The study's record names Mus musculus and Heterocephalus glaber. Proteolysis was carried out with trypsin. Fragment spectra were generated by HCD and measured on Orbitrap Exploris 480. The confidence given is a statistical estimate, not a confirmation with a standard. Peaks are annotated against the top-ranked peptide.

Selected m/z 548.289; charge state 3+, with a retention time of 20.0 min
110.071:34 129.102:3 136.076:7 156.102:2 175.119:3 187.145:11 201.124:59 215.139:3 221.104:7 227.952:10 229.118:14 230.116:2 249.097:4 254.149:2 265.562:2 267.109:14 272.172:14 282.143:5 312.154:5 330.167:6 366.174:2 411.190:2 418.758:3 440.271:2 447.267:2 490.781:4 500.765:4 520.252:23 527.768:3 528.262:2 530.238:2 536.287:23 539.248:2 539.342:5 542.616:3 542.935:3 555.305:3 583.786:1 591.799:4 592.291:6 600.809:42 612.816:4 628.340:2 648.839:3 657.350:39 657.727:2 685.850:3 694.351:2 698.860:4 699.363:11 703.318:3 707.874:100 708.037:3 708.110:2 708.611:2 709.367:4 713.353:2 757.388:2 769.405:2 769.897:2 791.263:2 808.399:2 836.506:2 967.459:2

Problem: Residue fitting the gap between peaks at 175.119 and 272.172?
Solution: Between the peaks lies a gap of 97.053, matching proline (P), for which the residue mass is 97.053.

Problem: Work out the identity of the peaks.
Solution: 707.874 -> y12++, 201.124 -> a2, 600.809 -> y10++, 657.350 -> y11++, 536.287 -> y9++, 229.118 -> b2, 272.172 -> y2, 187.145 -> IT-CO internal, 699.363 -> y12-NH3++, 330.167 -> b3, 592.291 -> y10-NH3++, 312.154 -> b3-H2O, 500.765 -> y8++, 591.799 -> y10-H2O++, 527.768 -> y9-NH3++, 175.119 -> y1, 648.839 -> y11-NH3++, 542.616 -> parent-NH3+++, 215.139 -> IT internal, 757.388 -> y6

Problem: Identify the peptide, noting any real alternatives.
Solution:
1) DITLEASRENNKPR	99%

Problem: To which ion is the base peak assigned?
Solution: The peak at m/z 707.874 belongs to y12++, i.e. the last 12 residues (TLEASRENNKPR), charge 2+.

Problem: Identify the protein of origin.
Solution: Serine/threonine-protein phosphatase 2A 55 kDa regulatory subunit B alpha isoform (Ppp2r2a, Q6P1F6, Mus musculus), residues 376 to 389.

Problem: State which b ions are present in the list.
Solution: b2 and b3.

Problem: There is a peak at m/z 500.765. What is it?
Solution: The peak at m/z 500.765 is the ion y8++, which here means the last 8 residues (SRENNKPR), charge 2+.